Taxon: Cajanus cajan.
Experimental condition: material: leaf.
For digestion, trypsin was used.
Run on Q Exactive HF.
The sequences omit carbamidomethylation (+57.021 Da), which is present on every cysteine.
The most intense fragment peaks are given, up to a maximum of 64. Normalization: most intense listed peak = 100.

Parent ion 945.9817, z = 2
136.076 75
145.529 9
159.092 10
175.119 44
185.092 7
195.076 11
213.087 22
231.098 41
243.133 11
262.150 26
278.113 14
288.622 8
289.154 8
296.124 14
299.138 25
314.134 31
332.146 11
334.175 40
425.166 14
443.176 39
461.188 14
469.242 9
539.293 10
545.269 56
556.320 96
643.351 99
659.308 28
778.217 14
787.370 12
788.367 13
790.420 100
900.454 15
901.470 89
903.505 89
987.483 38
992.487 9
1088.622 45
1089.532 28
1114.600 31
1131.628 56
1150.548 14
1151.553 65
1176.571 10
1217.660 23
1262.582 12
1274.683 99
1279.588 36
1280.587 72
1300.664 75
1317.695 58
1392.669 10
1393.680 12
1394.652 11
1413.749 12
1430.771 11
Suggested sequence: ETTEIGEGK(carb)LFSPGNLR, probability 90%
PTMs: carbamylation on K9
Elemental formula: C81H131N23O29
Precursor error: +0.3 ppm
Matched intensity: 47%
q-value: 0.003
Neutral mass: 1889.949 Da
Order not fixed by the main ion series: E1-T2, G6-E7, G8-K9, P13-L16
Peak labels: y1 = 175.12; internal SP = 185.09; b2-H2O = 213.09; b2 = 231.10; internal EI = 243.13; b3-H2O = 314.13; b3 = 332.15; b4-H2O = 443.18; b4 = 461.19; y5-NH3 = 539.29; y5 = 556.32; y6 = 643.35; y7 = 790.42; y8 = 903.51; y10-NH3 = 1114.60; y10 = 1131.63; y12-NH3 = 1300.66; y12 = 1317.70; y13-NH3 = 1413.75; y13 = 1430.77